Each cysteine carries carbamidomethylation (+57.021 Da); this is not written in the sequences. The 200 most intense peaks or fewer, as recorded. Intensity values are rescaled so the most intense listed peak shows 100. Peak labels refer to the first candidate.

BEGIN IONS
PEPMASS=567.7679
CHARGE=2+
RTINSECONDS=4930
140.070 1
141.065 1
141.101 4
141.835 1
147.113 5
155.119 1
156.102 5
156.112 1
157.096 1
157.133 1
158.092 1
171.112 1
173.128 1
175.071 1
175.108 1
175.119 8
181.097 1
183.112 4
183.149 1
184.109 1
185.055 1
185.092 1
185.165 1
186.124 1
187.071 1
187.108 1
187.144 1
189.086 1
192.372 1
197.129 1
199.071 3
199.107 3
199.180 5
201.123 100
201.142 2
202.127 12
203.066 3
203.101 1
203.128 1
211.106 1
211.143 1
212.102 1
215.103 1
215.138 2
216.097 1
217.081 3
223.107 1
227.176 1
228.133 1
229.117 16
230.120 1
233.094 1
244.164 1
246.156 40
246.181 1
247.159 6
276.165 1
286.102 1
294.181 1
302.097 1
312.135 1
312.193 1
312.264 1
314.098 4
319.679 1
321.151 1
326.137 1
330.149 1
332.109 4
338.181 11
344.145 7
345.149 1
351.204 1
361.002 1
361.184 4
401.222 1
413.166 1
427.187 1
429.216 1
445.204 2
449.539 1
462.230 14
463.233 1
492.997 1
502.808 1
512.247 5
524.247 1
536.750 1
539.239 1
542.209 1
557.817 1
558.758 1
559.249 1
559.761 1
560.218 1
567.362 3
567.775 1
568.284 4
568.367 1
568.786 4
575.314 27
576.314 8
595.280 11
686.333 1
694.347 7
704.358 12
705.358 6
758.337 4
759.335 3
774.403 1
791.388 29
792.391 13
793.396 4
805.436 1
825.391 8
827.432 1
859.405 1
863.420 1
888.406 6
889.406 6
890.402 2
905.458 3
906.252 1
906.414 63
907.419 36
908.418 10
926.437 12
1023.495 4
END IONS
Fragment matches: 158.092 = y1-NH3, 175.071 = int DS-CO, 175.119 = y1, 185.055 = int DS-H2O, 187.071 = int DA, 187.144 = int IT-CO, 189.086 = int SE-CO, 197.129 = int IT-H2O, 199.071 = int SE-H2O, 201.123 = a2, 202.127 = a2 iso1, 203.066 = int DS, 203.128 = a2 iso2, 211.106 = b2-H2O, 215.138 = int IT, 217.081 = int SE, 229.117 = b2, 230.120 = b2 iso1, 246.156 = y2, 247.159 = y2 iso1, 314.098 = int DSE-H2O, 326.137 = b3-H2O, 332.109 = int DSE, 344.145 = b3, 345.149 = b3 iso1, 361.184 = y3, 413.166 = b4-H2O, 445.204 = y4-NH3, 462.230 = y4, 463.233 = y4 iso1, 542.209 = b5-H2O, 558.758 = precursor-H2O²⁺, 559.249 = precursor-NH3²⁺, 560.218 = b5, 575.314 = y5, 576.314 = y5 iso1, 704.358 = y6, 705.358 = y6 iso1, 791.388 = y7, 792.391 = y7 iso1, 793.396 = y7 iso2, 888.406 = y8-H2O, 889.406 = y8-H2O iso1, 890.402 = y8-H2O iso2, 906.414 = y8, 907.419 = y8 iso1, 908.418 = y8 iso2
Possible sequences:
1. DIDSEITDAR | high, 99%
Calculated monoisotopic mass: 1133.5200 Da; Mass error: +1.1 ppm; Matched intensity: 74%; Source protein: Uncharacterized protein (B9G79_04265, A0A1Z3N5Z1); Neutral mass: 1133.521 Da; Residues the ladder does not order: D1-I2

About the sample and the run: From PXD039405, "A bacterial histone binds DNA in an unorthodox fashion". Recorded for this sample: organism: Bdellovibrio bacteriovorus; material: cells; extract: whole cell extract; method: Q Exactive, HCD, 120 min gradient. The protease here was trypsin. The method of fragmentation was HCD.